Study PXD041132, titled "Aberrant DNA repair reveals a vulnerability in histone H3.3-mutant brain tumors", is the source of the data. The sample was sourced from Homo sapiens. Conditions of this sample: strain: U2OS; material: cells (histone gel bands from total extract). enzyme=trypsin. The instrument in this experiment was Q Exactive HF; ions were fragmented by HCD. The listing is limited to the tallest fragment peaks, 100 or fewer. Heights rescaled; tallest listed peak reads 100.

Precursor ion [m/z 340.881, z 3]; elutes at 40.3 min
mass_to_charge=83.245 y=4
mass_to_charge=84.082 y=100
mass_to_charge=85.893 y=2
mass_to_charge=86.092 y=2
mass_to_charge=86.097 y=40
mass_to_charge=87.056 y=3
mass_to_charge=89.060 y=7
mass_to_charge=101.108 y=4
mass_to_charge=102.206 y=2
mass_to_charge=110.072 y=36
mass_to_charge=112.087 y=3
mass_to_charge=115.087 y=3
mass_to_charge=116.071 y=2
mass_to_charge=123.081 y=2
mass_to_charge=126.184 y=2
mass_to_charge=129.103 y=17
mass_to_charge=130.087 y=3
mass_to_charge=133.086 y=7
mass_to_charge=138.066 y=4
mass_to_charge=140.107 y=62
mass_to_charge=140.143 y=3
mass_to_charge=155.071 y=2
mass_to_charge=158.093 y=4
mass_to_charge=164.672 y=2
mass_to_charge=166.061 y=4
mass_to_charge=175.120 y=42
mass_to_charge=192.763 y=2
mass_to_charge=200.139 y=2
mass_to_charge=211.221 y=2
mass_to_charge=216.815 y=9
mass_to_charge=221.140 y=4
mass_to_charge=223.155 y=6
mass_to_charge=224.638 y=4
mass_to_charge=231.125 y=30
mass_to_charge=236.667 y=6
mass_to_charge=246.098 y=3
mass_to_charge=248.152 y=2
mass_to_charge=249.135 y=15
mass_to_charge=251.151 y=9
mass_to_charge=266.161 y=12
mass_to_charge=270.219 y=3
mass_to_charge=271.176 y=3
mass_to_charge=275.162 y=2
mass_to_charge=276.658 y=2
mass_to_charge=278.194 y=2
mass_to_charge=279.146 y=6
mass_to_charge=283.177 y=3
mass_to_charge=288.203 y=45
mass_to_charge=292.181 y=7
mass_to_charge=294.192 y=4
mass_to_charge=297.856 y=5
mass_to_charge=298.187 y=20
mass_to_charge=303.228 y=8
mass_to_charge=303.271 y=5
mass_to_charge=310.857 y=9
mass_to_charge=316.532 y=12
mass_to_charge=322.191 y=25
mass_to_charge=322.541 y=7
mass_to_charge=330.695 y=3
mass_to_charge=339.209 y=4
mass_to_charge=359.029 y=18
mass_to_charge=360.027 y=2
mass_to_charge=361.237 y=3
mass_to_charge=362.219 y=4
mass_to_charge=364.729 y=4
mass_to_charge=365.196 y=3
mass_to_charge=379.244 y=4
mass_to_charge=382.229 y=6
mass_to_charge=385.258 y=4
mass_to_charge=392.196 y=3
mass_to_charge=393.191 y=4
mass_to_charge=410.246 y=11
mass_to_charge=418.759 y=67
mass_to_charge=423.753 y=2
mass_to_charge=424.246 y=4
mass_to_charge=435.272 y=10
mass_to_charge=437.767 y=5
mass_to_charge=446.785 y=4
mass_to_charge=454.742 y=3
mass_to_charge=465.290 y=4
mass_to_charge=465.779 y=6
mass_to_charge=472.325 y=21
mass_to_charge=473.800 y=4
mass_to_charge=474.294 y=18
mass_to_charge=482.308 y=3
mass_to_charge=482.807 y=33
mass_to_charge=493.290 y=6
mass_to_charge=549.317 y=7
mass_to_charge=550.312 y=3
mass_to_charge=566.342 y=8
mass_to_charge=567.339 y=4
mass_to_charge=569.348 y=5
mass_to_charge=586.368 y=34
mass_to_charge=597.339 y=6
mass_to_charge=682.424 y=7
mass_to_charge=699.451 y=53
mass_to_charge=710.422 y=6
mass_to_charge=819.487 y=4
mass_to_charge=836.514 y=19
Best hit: K(prop)HLNK(prop)LR - 70%; (prop)-KHLNK(prop)LR - 20%
Too few site-determining ions to place the modification firmly.
From protein: Fatty acyl-CoA reductase 1 (FAR1, Q8WVX9)
Residues: 458-464
Organism: Homo sapiens
Neutral mass: 1019.621 Da
What each peak is, taking the likeliest candidate: 86.097: imm L/I; 87.056: imm N; 110.072: imm H; 112.087: imm R-NH3; 158.093: y(1)-NH3; 175.120: y(1); 223.155: HL-CO internal; 236.667: y(3)++; 251.151: HL internal; 271.176: y(2)-NH3; 275.162: b(4)++; 288.203: y(2); 294.192: a(2); 322.191: b(2); 365.196: HLN internal; 410.246: y(6)-NH3++; 418.759: y(6)++; 435.272: b(3); 472.325: y(3); 549.317: b(4); 569.348: y(4)-NH3; 586.368: y(4); 682.424: y(5)-NH3; 699.451: y(5); 819.487: y(6)-NH3; 836.514: y(6)